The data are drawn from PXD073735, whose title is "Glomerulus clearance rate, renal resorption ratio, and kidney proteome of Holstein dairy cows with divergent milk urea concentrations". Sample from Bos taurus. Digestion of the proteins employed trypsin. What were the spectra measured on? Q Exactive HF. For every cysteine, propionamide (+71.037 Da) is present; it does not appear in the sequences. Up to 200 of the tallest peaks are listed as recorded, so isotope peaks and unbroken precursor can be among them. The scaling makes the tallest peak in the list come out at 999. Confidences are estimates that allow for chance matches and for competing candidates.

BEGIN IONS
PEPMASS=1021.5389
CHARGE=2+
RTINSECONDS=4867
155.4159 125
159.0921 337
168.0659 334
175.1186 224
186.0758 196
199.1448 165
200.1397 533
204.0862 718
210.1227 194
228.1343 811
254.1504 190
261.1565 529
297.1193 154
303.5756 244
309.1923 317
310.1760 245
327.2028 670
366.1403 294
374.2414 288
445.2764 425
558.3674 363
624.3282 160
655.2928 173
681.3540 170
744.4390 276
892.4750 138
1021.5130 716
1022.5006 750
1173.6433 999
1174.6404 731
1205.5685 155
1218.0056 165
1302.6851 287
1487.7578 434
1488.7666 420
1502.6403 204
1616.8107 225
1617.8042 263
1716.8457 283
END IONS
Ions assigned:
  261.1565 y3 +GGK
  374.2414 y4 +L
  445.2764 y5 +A
  558.3674 y6 +L
  744.4390 y7 +W
  1173.6433 y11
  1302.6851 y12 +E
  1487.7578 y14 +GQ
  1616.8107 y15 +E
  228.1343 b2 +QV
  327.2028 b3 +V
  210.1227 b2-H2O
  309.1923 b3-H2O
  310.1760 b3-NH3
  200.1397 a2
  199.1448 int(VV)
  159.0921 W immonium
  1174.6404 y11 isotope
  1488.7666 y14 isotope
  1617.8042 y15 isotope
Peptide call: QVVVEGQEPANFWLALGGK
Certainty: confident
Alternative assignments: none in contention
Modified residues: none | Formula: C94H144N24O27 | Monoisotopic mass: 2041.0633 Da | Precursor mass error: -0.0 ppm | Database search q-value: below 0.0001 | Observed mass: 2041.063 Da